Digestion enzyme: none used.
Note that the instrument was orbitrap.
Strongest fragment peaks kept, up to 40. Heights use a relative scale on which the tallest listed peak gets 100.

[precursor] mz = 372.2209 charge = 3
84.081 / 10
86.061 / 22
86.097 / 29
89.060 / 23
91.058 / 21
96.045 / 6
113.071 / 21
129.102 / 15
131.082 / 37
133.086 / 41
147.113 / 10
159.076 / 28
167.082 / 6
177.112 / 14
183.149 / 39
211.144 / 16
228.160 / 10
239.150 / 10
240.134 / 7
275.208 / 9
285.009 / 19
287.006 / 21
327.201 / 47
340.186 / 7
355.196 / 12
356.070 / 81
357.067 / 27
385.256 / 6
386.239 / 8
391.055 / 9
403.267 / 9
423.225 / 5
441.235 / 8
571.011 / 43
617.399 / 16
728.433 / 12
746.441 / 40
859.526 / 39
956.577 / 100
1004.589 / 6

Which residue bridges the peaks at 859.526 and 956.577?
That is a gap of 97.051, so it matches proline (P) (residue mass 97.053).

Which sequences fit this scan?
GTPLETIQKK
P(correct): 99%

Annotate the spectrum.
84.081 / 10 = K-NH3 immonium
86.061 / 22 = unassigned
86.097 / 29 = L/I immonium
89.060 / 23 = unassigned
91.058 / 21 = unassigned
96.045 / 6 = unassigned
113.071 / 21 = unassigned
129.102 / 15 = y1-H2O
131.082 / 37 = a2
133.086 / 41 = unassigned
147.113 / 10 = y1
159.076 / 28 = b2
167.082 / 6 = unassigned
177.112 / 14 = unassigned
183.149 / 39 = unassigned
211.144 / 16 = unassigned
228.160 / 10 = unassigned
239.150 / 10 = unassigned
240.134 / 7 = unassigned
275.208 / 9 = y2
285.009 / 19 = unassigned
287.006 / 21 = unassigned
327.201 / 47 = unassigned
340.186 / 7 = PLE internal
355.196 / 12 = unassigned
356.070 / 81 = unassigned
357.067 / 27 = unassigned
385.256 / 6 = y3-H2O
386.239 / 8 = y3-NH3
391.055 / 9 = unassigned
403.267 / 9 = y3
423.225 / 5 = unassigned
441.235 / 8 = TPLE internal
571.011 / 43 = unassigned
617.399 / 16 = y5
728.433 / 12 = y6-H2O
746.441 / 40 = y6
859.526 / 39 = y7
956.577 / 100 = y8
1004.589 / 6 = unassigned

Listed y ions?
y1, y2, y3, y5, y6, y7 and y8.

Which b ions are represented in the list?
b2.

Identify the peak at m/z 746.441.
That peak, m/z 746.441, is y6: the last 6 residues (ETIQKK), charge 1+.

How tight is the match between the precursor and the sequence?
The error is +1.3 ppm relative to the theoretical m/z of 372.2204.